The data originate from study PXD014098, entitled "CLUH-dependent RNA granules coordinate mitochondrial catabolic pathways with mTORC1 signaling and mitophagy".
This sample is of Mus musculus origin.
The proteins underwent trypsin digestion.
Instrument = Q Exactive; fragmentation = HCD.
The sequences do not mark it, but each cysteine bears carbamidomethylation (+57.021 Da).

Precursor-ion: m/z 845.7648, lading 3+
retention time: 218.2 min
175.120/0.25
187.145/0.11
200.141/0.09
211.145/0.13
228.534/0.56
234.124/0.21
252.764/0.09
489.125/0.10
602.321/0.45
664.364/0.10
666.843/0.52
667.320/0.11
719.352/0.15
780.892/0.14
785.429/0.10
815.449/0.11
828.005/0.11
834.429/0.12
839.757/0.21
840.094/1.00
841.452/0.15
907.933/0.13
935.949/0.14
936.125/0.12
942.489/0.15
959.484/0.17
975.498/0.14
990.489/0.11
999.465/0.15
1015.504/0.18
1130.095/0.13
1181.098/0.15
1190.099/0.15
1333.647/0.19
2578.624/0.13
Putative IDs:
1. NFSLRIDEVEEMLTNNRIWR: probable, 90%
Modified residues: none | Chemical formula: C110H175N33O34S | Monoisotopic mass: 2534.2700 Da | Mass error: +1.0 ppm | Protein: NADH dehydrogenase [ubiquinone] iron-sulfur protein 2, mitochondrial (Ndufs2, Q91WD5) | Observed mass: 2534.273 Da
Ion assignments:
  175.120 y1
  234.124 a2
  602.321 y9++
  666.843 y10++
  780.892 y12++
  839.757 parent-H2O+++
  840.094 parent-NH3+++
  841.452 y6-NH3
  942.489 y7-NH3
  959.484 y15++
  975.498 b8
  1181.098 b19++